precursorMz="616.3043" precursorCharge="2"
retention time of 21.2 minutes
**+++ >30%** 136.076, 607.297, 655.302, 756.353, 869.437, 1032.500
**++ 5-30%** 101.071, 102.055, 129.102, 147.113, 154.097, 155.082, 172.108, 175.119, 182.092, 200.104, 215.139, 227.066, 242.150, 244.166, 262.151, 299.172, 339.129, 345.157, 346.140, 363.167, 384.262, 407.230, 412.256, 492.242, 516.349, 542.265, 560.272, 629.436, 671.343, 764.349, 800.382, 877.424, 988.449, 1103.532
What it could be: {"QAYLTYTESR": "very high"}
PTMs: none | Formula: C54H82N14O19 | Explained intensity: 71% | Observed mass: 1230.594 Da
Ion assignments:
* 175.119 = y1
* 262.151 = y2
* 492.242 = y4
* 655.302 = y5
* 756.353 = y6
* 869.437 = y7
* 1032.500 = y8
* 1103.532 = y9
* 200.104 = b2
* 363.167 = b3
* 182.092 = b2-H2O
* 345.157 = b3-H2O
* 346.140 = b3-NH3
* 560.272 = b5-NH3
* 101.071 = a1
* 172.108 = a2
* 607.297 = precursor-H2O²⁺
* 215.139 = internal LT
* 102.055 = Imm-E
* 136.076 = Imm-Y

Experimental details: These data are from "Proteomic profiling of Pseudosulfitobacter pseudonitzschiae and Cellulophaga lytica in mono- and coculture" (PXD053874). The study covers Cellulophaga lytica and Pseudosulfitobacter pseudonitzschiae. Sample conditions: material: cells from agar colonies; medium: RMAR agar (1.2% agar). Proteins were cut into peptides with trypsin. The measurements used Orbitrap Exploris 480 as the mass spectrometer and HCD for fragmentation.